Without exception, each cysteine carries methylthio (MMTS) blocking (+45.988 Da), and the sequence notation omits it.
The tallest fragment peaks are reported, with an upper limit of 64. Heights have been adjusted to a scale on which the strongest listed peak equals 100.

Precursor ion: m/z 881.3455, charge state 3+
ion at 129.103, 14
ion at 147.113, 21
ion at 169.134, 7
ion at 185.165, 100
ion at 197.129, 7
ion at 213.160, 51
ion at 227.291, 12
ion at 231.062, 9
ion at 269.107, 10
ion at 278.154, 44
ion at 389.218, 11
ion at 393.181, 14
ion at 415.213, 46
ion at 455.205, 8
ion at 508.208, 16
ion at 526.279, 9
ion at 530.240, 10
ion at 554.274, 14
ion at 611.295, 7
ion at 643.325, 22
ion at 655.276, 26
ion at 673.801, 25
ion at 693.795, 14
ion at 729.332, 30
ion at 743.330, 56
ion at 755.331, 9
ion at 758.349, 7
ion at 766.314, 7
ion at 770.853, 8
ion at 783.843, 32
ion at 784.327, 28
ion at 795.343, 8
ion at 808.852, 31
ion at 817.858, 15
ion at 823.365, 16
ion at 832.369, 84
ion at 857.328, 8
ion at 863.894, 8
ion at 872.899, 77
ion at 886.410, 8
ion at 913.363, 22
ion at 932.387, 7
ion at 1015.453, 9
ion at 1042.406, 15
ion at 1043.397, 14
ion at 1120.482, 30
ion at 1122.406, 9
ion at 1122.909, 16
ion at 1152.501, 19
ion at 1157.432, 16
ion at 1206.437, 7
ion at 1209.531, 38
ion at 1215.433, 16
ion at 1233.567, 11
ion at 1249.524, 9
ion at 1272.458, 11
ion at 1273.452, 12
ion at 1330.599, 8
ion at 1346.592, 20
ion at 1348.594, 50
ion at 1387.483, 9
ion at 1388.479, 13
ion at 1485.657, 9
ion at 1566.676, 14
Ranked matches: {"LVADGPKDDNDDDDDEEEFDDMK": 0.99}
Formula: C106H156N26O51S
Calculated monoisotopic mass: 2641.0133 Da
Error: +0.5 ppm
Matched intensity: 36%
Precursor neutral mass: 2641.015 Da
Order not fixed by the main ion series: L1-V2, A3-D4, G5-D12
Matched peaks:
* 129.103 = y1-18
* 147.113 = y1
* 185.165 = a2
* 213.160 = b2
* 278.154 = y2
* 393.181 = y3
* 508.208 = y4
* 655.276 = y5
* 766.314 = y6-18
* 784.327 = y6
* 913.363 = y7
* 1042.406 = y8
* 1122.406 = y19^2+
* 1122.909 = y19^2+ M+1
* 1157.432 = y9
* 1206.437 = y21-18^2+
* 1215.433 = y21^2+
* 1272.458 = y10
* 1273.452 = y10 M+1
* 1387.483 = y11
* 1388.479 = y11 M+1

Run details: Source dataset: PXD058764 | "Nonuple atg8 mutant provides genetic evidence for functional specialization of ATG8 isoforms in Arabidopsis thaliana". The biological material was derived from Arabidopsis thaliana. Experimental condition: strain: Col-0; material: seedlings, 7-day-old; extract: streptavidin pull-down of biotinylated proteins, on-bead trypsin digest. Proteins were proteolysed with trypsin. Fragmentation was carried out by HCD, with Orbitrap Exploris 480 as the instrument.